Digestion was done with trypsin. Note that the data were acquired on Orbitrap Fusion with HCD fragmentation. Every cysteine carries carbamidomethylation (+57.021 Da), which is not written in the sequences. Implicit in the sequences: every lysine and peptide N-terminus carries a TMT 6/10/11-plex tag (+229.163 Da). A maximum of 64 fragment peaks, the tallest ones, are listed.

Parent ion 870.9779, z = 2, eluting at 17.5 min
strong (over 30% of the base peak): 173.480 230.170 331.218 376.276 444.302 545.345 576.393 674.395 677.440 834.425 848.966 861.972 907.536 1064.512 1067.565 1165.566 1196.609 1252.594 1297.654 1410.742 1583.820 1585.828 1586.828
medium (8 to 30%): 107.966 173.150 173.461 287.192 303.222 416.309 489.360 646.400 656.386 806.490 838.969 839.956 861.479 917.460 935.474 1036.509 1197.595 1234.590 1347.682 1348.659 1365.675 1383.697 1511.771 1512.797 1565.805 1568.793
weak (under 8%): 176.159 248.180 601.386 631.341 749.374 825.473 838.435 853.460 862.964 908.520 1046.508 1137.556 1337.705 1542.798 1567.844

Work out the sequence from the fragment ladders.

The 2+ precursor at m/z 870.9779 corresponds to a neutral mass of 1739.941 Da.

Reading from the C-terminal end, the y series starts at water plus a proton (19.018):
y1 376.276: +357.258 = K(+229.16)
y2 489.360: +113.084 = L/I
y3 576.393: +87.033 = S
y4 677.440: +101.047 = T
y5 806.490: +129.050 = E
y6 907.536: +101.046 = T
y7 1067.565: +160.029 = C(+57.02)
y8 1196.609: +129.044 = E
y9 1297.654: +101.045 = T
y10 1410.742: +113.088 = L/I
Mass difference, last y ion to MH+: 330.21 = T with the terminal +229.16

b ions, from the N-terminus, starting at a proton (1.007):
b1 331.218: +330.211 = T with the terminal +229.16
b2 444.302: +113.084 = L/I
b3 545.345: +101.043 = T
b4 674.395: +129.050 = E
b5 834.425: +160.030 = C(+57.02)
b6 935.474: +101.049 = T
b7 1064.512: +129.038 = E
b8 1165.566: +101.054 = T
b9 1252.594: +87.028 = S
b10 1365.675: +113.081 = L/I
MH+ minus water minus the last b ion: 357.26 = K(+229.16)

The matching peptide is TLTECTETSIK; 1739.938 Da is its calculated mass. The steps do not tell L from I, so the letters chosen there are not shown by the ladders.

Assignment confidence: 99%
Assignments:
230.170	tag ion
303.222	a1+
331.218	b1+
376.276	y1+
416.309	a2+
444.302	b2+
489.360	y2+
545.345	b3+
576.393	y3+
646.400	a4+
656.386	b4-H2O+
674.395	b4+
677.440	y4+
806.490	y5+
834.425	b5+
861.972	prec-H2O++
907.536	y6+
917.460	b6-H2O+
935.474	b6+
1046.508	b7-H2O+
1064.512	b7+
1067.565	y7+
1165.566	b8+
1196.609	y8+
1234.590	b9-H2O+
1252.594	b9+
1297.654	y9+
1347.682	b10-H2O+
1365.675	b10+
1410.742	y10+